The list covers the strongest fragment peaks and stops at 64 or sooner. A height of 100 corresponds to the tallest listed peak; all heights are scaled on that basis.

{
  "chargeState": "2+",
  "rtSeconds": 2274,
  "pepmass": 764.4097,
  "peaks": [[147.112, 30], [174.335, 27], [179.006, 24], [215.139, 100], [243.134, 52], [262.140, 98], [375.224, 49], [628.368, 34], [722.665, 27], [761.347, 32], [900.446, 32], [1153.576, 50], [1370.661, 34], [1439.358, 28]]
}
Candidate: LENDGSRKPGVIDK
ID confidence: fairly high
Modifications: none
Molecular formula: C64H110N20O23
Calculated mass: 1526.8053 Da
Precursor mass error: -0.3 ppm
Matched intensity: 72%
Backbone bonds with an ion: 5 of 13
Protein's organism: Homo sapiens
Measured neutral mass: 1526.805 Da
Peak annotations:
y1+ 147.112
a2+ 215.139
b2+ 243.134
y2+ 262.140
y3+ 375.224
y6+ 628.368
b8+ 900.446
b11+ 1153.576

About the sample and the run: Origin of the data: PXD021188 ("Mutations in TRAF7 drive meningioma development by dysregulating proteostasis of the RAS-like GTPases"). The biological source of the sample is Homo sapiens. Sample conditions: material: primary meningeal cells; extract: tryptic digest, total proteome. Digestion protease: trypsin. Spectra from Q Exactive HF.